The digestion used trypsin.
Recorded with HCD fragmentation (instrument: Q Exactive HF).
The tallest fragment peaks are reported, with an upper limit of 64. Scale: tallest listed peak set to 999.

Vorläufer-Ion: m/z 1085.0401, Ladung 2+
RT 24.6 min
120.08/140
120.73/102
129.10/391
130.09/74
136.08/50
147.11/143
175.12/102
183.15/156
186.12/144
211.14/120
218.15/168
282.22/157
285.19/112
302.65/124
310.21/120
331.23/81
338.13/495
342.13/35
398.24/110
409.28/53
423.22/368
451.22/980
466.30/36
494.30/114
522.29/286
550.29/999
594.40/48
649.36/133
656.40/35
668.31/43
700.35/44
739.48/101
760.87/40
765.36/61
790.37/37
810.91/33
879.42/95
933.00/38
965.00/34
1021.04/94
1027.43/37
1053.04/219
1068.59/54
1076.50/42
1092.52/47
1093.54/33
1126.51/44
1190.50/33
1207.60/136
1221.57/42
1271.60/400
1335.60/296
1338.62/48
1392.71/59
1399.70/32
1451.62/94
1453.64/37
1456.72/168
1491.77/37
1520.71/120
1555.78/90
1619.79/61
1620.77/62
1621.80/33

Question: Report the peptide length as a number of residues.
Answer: The peptide is 19 residues long.

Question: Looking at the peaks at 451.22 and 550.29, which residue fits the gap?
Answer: The gap amounts to 99.07; the matching residue is valine (V) at residue mass 99.07.

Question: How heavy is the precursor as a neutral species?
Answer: Taking the proton mass 1.00728 off the m/z and then multiplying by 2 gives 2168.066 Da.

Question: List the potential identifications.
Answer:
* (-17.03)-QEPLVVGKPSTFM(+15.99)M(+15.99)DYLAK	0.99

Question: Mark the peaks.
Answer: 120.08 = F immonium; 129.10 = y(1)-H2O; 130.09 = y(1)-NH3; 136.08 = Y immonium; 147.11 = y(1); 183.15 = PL-CO internal; 186.12 = GK internal; 211.14 = PL internal; 218.15 = y(2); 285.19 = VGK internal; 310.21 = PLV internal; 331.23 = y(3); 338.13 = b(3); 409.28 = PLVV internal; 423.22 = a(4); 451.22 = b(4); 466.30 = PLVVG internal; 494.30 = y(4); 522.29 = a(5); 550.29 = b(5); 594.40 = PLVVGK internal; 649.36 = b(6); 668.31 = y(11)(2+); 760.87 = y(13)(2+); 933.00 = y(17)-CH4SO(2+); 965.00 = y(17)(2+); 1053.04 = p-CH4SO(2+); 1271.60 = y(11)-CH4SO; 1335.60 = y(11); 1399.70 = y(12)-CH4SO; 1456.72 = y(13)-CH4SO; 1520.71 = y(13); 1555.78 = y(14)-CH4SO; 1619.79 = y(14)

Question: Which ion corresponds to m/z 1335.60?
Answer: You are looking at y(11) at m/z 1335.60, which corresponds to the last 11 residues (PSTFMMDYLAK), charge 1+.

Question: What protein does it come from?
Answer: phosphoglycolate phosphatase (LOC100836828, I1IZ52), residues 271 to 289.

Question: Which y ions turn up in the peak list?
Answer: y1, y2, y3, y4, y11, y13, y14 and y17.